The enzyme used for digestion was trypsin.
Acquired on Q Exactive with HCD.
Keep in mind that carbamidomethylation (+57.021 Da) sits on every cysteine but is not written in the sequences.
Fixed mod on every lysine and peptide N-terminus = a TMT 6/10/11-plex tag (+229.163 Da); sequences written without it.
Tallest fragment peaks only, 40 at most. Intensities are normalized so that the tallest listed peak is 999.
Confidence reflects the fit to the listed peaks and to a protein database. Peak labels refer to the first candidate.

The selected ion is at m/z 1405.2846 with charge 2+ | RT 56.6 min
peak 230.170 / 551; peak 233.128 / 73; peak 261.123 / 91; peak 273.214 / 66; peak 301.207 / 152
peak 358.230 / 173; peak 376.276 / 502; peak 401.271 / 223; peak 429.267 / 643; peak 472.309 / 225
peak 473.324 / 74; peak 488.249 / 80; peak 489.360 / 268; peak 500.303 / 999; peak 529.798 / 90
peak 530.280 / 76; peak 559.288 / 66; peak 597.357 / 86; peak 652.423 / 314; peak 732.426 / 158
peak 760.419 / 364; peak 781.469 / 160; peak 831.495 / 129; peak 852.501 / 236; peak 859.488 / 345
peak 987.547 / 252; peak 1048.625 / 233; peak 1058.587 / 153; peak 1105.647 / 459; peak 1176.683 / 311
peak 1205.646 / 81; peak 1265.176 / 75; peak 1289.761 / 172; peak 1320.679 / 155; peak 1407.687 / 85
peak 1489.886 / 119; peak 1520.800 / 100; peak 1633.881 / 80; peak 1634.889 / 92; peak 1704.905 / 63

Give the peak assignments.
tag ion at 230.17, internal-PY-CO at 233.13, internal-PY at 261.12, a1 at 273.21, b1 at 301.21, b2 at 358.23, y1 at 376.28, a3 at 401.27, b3 at 429.27, a4 at 472.31, internal-PYVQ at 488.25, y2 at 489.36, b4 at 500.30, internal-PYVQA at 559.29, b5 at 597.36, y3 at 652.42, a6 at 732.43, b6 at 760.42, y4 at 781.47, a7 at 831.50, y5 at 852.50, b7 at 859.49, b8 at 987.55, y7 at 1048.63, b9 at 1058.59, y8 at 1105.65, y9 at 1176.68, b10 at 1205.65, y10 at 1289.76, b11 at 1320.68, y12 at 1489.89, b13 at 1520.80, b14 at 1633.88, b14 M+1 at 1634.89, b15 at 1704.91

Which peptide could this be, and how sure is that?
1) AGAAPYVQAFDSLLAGPVAEYLK, probability 99%

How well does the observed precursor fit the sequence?
Against the calculated m/z of 1405.2807, the error is +2.8 ppm.

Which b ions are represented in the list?
b1, b2, b3, b4, b5, b6, b7, b8, b9, b10, b11, b13, b14 and b15.

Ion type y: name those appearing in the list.
y1, y2, y3, y4, y5, y7, y8, y9, y10 and y12.

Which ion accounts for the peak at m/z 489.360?
The signal at m/z 489.360 corresponds to y2, namely the last 2 residues (LK), charge 1+.